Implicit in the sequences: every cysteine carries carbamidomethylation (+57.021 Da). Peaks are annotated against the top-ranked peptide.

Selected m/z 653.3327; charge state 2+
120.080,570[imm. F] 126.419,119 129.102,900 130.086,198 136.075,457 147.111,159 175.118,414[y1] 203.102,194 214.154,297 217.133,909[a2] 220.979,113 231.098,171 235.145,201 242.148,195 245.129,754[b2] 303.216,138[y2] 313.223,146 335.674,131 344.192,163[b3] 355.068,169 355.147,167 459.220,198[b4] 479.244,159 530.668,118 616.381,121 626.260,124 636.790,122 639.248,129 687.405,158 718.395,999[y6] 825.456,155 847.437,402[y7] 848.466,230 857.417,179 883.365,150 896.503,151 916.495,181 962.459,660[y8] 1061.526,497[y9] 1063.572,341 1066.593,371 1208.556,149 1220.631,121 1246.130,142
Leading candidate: PFVDEPGNFKR
Probability correct: 0.99
Modified residues: none; Elemental formula: C60H88N16O17; Calculated monoisotopic mass: 1304.6513 Da; Bond coverage: 6 of 10; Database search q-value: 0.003; Neutral mass: 1304.651 Da; Residues the ladder does not order: P1-F2, P6-F9

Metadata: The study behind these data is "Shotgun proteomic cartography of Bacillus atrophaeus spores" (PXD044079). Biological source: Bacillus atrophaeus ATCC 9372. The protease used was trypsin. The data come from Q Exactive HF.